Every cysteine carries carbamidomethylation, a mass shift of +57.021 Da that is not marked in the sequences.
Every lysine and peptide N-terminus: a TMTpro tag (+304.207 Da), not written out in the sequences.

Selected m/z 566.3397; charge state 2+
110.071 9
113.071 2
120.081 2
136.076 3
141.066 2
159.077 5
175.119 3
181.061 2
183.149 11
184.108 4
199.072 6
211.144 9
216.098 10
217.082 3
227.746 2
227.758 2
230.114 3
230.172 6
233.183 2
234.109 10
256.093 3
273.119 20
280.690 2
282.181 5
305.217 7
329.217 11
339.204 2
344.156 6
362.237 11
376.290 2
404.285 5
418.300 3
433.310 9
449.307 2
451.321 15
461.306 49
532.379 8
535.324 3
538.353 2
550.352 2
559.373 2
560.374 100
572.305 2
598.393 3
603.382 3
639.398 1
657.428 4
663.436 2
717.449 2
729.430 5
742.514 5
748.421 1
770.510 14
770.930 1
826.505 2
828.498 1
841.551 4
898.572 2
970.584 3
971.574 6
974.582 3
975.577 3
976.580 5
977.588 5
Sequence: GVVPLAGTN
Assignment confidence: almost certain, 99%
Modified residues: only the fixed ones
Molecular formula: C44[13C]7H87N11[15N]2O15
Precursor mass error: +2.5 ppm
Intensity explained: 68%
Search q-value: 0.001
From protein: Fructose-bisphosphate aldolase A (ALDOA, P04075)
Residues: 112-120
Organism: Homo sapiens
Labelled peaks: 141.07 -> int. GT-18, 159.08 -> int. GT, 183.15 -> int. PL-28, 211.14 -> int. PL, 216.10 -> y_2-18, 217.08 -> y_2-17, 230.11 -> int. AGT, 234.11 -> y_2, 273.12 -> y_3-18, 282.18 -> int. PLA, 305.22 -> cleaved tag, 339.20 -> int. PLAG, 344.16 -> y_4-18, 362.24 -> b_1, 433.31 -> a_2, 461.31 -> b_2, 532.38 -> a_3, 560.37 -> b_3, 572.31 -> y_6, 657.43 -> b_4, 742.51 -> a_5, 770.51 -> b_5, 841.55 -> b_6, 898.57 -> b_7

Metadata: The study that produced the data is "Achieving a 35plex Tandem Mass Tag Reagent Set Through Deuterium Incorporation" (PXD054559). In terms of species, the sample is from Homo sapiens. Experimental condition: material: cells. The proteins underwent trypsin digestion. Tandem mass spectra were obtained by HCD.